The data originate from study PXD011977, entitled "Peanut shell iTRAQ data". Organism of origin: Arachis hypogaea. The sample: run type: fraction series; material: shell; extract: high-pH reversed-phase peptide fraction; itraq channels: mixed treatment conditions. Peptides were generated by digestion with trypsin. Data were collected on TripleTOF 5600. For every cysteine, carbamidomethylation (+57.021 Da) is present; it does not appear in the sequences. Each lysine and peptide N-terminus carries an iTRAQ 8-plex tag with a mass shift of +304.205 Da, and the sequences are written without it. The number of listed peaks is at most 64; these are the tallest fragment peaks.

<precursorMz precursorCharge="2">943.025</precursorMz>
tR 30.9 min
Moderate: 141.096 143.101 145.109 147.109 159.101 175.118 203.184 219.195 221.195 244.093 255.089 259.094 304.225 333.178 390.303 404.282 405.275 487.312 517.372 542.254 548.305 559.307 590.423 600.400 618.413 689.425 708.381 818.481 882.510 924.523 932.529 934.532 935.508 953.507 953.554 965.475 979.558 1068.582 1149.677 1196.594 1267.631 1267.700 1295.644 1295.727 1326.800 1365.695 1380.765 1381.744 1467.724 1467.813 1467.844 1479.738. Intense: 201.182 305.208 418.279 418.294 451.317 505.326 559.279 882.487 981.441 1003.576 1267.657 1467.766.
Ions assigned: 175.118 y1, 244.093 int(EN), 390.303 a1, 418.294 b1, 487.312 b2-H2O, 505.326 b2, 542.254 y5-NH3, 559.279 y5, 590.423 a3, 600.400 b3-H2O, 618.413 b3, 818.481 b5, 882.510 y8, 932.529 b6, 934.532 precursor-NH3++, 935.508 y9-H2O, 953.554 y9, 1003.576 b7, 1267.657 y12, 1326.800 b10, 1380.765 y13, 1467.766 y14
Top hit: ISIAENAPLLPEASR - moderate; ISLAENAPLLPEASR - very low